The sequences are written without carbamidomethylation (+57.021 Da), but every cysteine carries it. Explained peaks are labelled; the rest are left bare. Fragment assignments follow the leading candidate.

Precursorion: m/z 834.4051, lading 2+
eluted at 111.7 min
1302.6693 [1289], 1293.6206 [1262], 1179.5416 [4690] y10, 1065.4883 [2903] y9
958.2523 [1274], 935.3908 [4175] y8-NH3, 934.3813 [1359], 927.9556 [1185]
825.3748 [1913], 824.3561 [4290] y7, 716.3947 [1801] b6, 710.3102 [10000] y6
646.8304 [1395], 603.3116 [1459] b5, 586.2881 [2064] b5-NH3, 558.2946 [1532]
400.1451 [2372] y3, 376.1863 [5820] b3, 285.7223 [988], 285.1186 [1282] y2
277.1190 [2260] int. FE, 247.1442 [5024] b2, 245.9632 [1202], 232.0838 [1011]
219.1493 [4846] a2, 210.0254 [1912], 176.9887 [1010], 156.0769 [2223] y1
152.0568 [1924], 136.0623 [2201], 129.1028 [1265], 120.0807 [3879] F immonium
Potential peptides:
1) VFELNIQNPNVDEH (99%)
Chemical formula: C73H110N20O25
Calculated monoisotopic mass: 1666.7951 Da
Mass error: +0.3 ppm
Observed mass: 1666.796 Da
Order not shown by the fragments: V1-F2, P9-V11

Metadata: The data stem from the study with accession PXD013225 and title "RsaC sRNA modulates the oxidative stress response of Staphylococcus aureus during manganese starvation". Sample source (organism): Staphylococcus aureus. Sample conditions: material: cytoplasmic proteins; method: label-free nanoLC-MS/MS. Peptides were produced with trypsin as the protease.